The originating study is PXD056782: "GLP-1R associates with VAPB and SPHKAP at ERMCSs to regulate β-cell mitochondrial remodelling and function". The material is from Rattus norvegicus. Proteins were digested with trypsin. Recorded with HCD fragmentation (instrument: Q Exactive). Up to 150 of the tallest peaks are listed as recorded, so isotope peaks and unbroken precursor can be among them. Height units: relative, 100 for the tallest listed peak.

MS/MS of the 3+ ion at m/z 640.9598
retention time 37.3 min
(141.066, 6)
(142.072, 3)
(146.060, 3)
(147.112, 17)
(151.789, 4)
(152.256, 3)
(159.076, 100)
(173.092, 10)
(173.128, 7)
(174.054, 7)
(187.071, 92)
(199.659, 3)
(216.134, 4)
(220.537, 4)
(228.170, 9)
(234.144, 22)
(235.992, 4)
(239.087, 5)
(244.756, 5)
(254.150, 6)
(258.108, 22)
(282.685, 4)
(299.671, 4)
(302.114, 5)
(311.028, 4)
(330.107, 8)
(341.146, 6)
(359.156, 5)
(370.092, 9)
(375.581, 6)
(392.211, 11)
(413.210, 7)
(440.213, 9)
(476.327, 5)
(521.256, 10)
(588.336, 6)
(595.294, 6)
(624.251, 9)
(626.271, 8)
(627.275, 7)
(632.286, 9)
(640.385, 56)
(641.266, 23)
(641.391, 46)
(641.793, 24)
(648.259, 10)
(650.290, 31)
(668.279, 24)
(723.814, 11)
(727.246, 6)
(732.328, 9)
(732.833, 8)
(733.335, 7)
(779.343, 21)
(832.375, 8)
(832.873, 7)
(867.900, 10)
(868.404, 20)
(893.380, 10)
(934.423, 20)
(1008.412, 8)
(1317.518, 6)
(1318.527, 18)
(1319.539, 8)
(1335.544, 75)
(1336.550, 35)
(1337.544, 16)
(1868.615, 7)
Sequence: DAATVKPTEN[Deamidated]NEEESASK
P(correct): 90%
Lower-ranked matches: DAATVKPTENN[Deamidated]EEESASK [10%]
The site of the modification is ambiguous.
Precursor error: -1.1 ppm | Explained intensity: 66% | Bonds covered: 13 of 17 | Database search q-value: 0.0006 | Neutral mass: 1919.858 Da | Order taken from the database: D1-A2, P7-E9, S15-A16
Fragment ions for the first candidate:
y1	147.112
a2	159.076
internal-AT	173.092
b2	187.071
y2-H2O	216.134
internal-VK	228.170
y2	234.144
b3	258.108
b4-H2O	341.146
b4	359.156
y4	392.211
b5-H2O	440.213
y5	521.256
y6-H2O	632.286
y6	650.290
y12++	668.279
y13-NH3++	723.814
y13++	732.328
y13++ isotope	732.833
y13++ 2nd isotope	733.335
y7	779.343
y15++	832.375
y15++ isotope	832.873
y16++	867.900
y16++ isotope	868.404
y8	893.380
y9	1008.412
y12-H2O	1317.518
y12-NH3	1318.527
y12-NH3 isotope	1319.539
y12	1335.544
y12 isotope	1336.550
y12 2nd isotope	1337.544